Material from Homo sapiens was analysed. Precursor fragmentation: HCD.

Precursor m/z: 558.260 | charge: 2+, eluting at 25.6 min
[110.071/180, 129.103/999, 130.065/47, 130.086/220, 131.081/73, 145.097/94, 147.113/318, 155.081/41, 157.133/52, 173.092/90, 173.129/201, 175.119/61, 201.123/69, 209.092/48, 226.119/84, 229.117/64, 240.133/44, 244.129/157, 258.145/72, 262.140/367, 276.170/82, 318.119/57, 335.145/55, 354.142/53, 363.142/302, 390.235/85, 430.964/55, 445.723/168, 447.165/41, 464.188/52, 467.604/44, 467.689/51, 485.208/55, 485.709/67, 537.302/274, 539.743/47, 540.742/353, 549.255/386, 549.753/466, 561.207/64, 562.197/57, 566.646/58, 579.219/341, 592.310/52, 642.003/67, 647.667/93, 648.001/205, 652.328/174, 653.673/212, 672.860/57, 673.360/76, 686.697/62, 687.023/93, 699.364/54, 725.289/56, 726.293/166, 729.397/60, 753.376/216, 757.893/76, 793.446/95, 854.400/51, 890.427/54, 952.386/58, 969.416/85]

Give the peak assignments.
{"129.103": "y(1)-18", "549.753": "parent-17^2+", "549.255": "parent-18^2+", "262.140": "y(2)", "579.219": "b(5)", "147.113": "y(1)", "363.142": "b(3)", "537.302": "y(4)", "130.086": "y(1)-17", "753.376": "y(6)", "110.071": "imm H", "652.328": "y(5)", "445.723": "y(7)^2+", "726.293": "b(6)", "244.129": "y(2)-18", "390.235": "y(3)", "969.416": "b(8)", "276.170": "int. FK", "485.709": "b(8)^2+ 13C", "561.207": "b(5)-18", "952.386": "b(8)-17", "562.197": "b(5)-17", "335.145": "a(3)", "485.208": "b(8)^2+", "890.427": "y(7)", "354.142": "int. HTD", "464.188": "b(4)", "447.165": "b(4)-17"}

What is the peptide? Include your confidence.
1. [Gln->pyro-Glu]-QNHTDFKDK [99%]